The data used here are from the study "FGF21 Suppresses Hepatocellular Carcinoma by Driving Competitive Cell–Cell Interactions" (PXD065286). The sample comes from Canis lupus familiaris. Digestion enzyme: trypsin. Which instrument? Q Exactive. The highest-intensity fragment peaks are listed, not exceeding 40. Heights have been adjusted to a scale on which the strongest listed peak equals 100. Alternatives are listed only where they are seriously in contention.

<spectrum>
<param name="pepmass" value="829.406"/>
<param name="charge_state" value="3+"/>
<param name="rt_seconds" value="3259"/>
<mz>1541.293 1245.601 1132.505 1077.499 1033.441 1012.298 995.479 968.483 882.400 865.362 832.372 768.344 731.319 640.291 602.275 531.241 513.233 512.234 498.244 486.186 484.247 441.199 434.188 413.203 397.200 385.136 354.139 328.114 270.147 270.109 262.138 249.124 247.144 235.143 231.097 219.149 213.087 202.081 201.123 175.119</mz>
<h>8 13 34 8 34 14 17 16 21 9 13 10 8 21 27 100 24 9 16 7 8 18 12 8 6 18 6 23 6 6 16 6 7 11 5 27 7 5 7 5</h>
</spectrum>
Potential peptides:
1) VFPDDLAQQNLIVSNTEAPGDDK 0.90
Share of listed intensity explained: 71%; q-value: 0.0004; Order not shown by the fragments: V1-F2, P3-L11, S14-N15, G20-D21, D22-K23
Fragment matches: [(202.081, "internal-SN"), (213.087, "internal-PD"), (219.149, "a2"), (231.097, "internal-TE"), (247.144, "b2"), (262.138, "y2"), (270.109, "internal-PGD"), (328.114, "internal-PDD"), (385.136, "internal-PGDD"), (434.188, "y4"), (441.199, "internal-PDDL"), (484.247, "internal-QQNL"), (512.234, "internal-PDDLA"), (513.233, "y5-H2O"), (531.241, "y5"), (602.275, "y6"), (640.291, "internal-PDDLAQ"), (731.319, "y7"), (832.372, "y8"), (1033.441, "y10"), (1132.505, "y11"), (1245.601, "y12")]